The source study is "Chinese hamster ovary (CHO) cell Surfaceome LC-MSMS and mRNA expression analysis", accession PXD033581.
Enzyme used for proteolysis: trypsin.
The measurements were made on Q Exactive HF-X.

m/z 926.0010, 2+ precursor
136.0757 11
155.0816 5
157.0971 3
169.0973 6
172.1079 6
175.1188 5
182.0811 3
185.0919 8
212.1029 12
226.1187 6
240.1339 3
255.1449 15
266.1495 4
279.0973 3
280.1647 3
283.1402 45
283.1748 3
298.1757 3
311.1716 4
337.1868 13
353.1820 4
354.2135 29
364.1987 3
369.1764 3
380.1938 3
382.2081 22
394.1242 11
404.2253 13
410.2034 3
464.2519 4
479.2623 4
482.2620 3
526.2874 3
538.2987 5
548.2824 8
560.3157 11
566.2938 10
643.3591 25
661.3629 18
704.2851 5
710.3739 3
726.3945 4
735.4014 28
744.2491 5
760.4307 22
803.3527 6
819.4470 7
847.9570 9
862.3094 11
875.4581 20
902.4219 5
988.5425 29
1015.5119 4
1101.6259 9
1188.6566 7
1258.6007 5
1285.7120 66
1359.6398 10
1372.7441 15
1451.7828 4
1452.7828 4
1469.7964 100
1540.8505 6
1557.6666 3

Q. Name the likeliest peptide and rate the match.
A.
1. VGGPAPSPSILN(deam)VTGVTQR (prob. 0.99)

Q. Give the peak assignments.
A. internal GP 155.0816, b2+ 157.0971, internal PA 169.0973, y1+ 175.1188, internal PS 185.0919, internal GGP 212.1029, internal GPA 226.1187, internal PAP 266.1495, internal PSI-H2O 280.1647, internal GGPA 283.1402, a4+ 283.1748, internal PSI 298.1757, b4+ 311.1716, internal PAPS 353.1820, a5+ 354.2135, b5-H2O+ 364.1987, internal PSPS 369.1764, b5+ 382.2081, y3+ 404.2253, b6+ 479.2623, internal PSPSI 482.2620, internal PSILN(deam) 526.2874, a7+ 538.2987, b7-H2O+ 548.2824, y5+ 560.3157, b7+ 566.2938, y12++ 643.3591, y6+ 661.3629, y14-H2O++ 726.3945, y14++ 735.4014, y7+ 760.4307, y16++ 819.4470, y17++ 847.9570, y8+ 875.4581, y9+ 988.5425, y10+ 1101.6259, y11+ 1188.6566, y12+ 1285.7120, y13+ 1372.7441, y14-H2O+ 1451.7828, y14-H2O+ M+1 1452.7828, y14+ 1469.7964

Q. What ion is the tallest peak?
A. m/z 1469.7964: y14+, the last 14 residues (PSPSILNVTGVTQR), charge 1+.